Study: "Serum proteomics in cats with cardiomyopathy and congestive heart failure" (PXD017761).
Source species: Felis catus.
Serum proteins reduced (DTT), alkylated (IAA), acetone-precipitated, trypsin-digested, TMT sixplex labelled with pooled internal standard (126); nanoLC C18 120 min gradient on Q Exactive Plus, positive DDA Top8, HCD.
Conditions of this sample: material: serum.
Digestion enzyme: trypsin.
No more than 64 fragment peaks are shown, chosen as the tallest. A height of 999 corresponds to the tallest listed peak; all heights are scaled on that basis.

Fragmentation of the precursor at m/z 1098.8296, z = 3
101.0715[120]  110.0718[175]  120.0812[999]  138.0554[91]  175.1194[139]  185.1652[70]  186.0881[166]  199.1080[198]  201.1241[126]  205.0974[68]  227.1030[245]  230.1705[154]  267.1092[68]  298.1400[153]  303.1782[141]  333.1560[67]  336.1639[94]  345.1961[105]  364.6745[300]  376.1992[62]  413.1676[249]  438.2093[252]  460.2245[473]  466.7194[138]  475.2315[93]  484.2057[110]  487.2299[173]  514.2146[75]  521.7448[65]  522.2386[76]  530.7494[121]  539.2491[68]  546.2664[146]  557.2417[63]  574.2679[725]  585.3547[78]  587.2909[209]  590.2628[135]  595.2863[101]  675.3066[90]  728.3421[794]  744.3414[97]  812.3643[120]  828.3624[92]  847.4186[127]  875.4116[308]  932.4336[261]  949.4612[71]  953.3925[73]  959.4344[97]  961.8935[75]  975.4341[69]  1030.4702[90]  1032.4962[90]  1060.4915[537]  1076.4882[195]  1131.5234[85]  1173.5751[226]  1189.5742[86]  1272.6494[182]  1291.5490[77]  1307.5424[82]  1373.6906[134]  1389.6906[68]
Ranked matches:
- (tmt)-DDNPGFGQLVTPEADAM(ox)C(cam)TAFHENEQR | secure, 98%
PTMs: a TMT 6/10/11-plex tag on the N-terminus, oxidation on M17 and carbamidomethylation on C18 | Chemical formula: C135[13C]4H209N38[15N]O50S2 | Bond coverage: 19 of 26 | Source protein: Albumin (ALB, P49064) | Protein positions: 131-157 | Precursor neutral mass: 3293.467 Da | Residues whose order the peaks leave open: P4-G5, P12-M17, N24-E25
Peak annotations:
101.0715: imm Q
110.0718: imm H
120.0812: imm F
175.1194: y1
186.0881: int. GQ
199.1080: int. TP
201.1241: int. VT
205.0974: int. GF
227.1030: int. PE
230.1705: cleaved tag
267.1092: int. HE
298.1400: int. PEA
303.1782: y2
333.1560: int. FGQ
345.1961: b1
413.1676: int. PEAD
460.2245: b2
484.2057: int. PEADA
487.2299: int. PGFGQ
546.2664: y4
557.2417: b3-NH3
574.2679: b3
675.3066: y5
728.3421: b5
812.3643: y6
847.4186: a6
875.4116: b6
932.4336: b7
959.4344: y7
1030.4702: y8
1032.4962: a8
1060.4915: b8
1131.5234: y9
1173.5751: b9
1272.6494: b10
1291.5490: y10
1373.6906: b11